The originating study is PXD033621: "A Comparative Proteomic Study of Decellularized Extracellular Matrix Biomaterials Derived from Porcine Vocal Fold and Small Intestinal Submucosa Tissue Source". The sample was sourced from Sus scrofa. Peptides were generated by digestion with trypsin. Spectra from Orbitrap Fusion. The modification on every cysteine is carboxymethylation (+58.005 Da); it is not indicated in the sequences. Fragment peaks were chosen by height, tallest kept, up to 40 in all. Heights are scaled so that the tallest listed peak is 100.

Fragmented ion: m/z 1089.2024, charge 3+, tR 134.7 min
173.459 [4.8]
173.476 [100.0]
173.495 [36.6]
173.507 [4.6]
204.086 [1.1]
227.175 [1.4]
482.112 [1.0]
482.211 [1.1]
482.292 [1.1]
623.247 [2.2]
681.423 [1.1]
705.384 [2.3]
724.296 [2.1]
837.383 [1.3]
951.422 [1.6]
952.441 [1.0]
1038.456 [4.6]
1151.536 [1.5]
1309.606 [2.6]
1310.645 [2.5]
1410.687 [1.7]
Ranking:
1) ILVNQLSVDDVNVLTCATGTLSNLTCNNSK [90%]
Chemical formula: C135H229N37O52S2
Monoisotopic mass: 3264.5854 Da
Precursor error: -0.0 ppm
Neutral mass: 3264.585 Da
Stretches of unproven order: V3-L6, S7-T18, G19-T20, C26-K30
Peak identities:
227.18  b2
623.25  y5
681.42  b6
724.30  y6
837.38  y7
951.42  y8
1038.46  y9
1151.54  y10
1309.61  y12